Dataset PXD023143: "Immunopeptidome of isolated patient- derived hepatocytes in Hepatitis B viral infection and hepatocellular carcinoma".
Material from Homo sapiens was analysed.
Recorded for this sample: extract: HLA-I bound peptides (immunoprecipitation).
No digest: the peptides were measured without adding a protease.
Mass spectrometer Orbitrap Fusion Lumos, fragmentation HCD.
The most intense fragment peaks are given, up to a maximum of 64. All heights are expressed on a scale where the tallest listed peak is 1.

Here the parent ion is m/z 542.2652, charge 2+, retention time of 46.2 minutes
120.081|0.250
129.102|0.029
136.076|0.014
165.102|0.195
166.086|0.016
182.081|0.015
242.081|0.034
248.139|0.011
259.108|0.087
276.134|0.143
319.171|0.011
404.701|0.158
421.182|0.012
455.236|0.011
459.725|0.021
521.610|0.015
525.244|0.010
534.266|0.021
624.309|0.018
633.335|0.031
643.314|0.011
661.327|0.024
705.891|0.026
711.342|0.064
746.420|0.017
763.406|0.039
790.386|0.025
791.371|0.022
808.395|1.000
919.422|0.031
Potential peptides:
  FQPSNRTSF 99%
Modifications: none
Formula: C48H70N14O15
Mass error: +1.2 ppm
Share of listed intensity explained: 79%
Cleavages seen: 4 of 8
Source protein: Tyrosine-protein kinase JAK1 (JAK1, P23458)
Protein positions: 1134-1142
Taxon: Homo sapiens
Ions assigned: 120.081 immonium F, 166.086 y1, 248.139 a2, 259.108 b2-17, 276.134 b2, 404.701 y7^2, 455.236 int PSNR, 459.725 b8^2, 624.309 y5, 643.314 int PSNRTS, 711.342 y6, 790.386 y7-18, 791.371 y7-17, 808.395 y7, 919.422 y8-17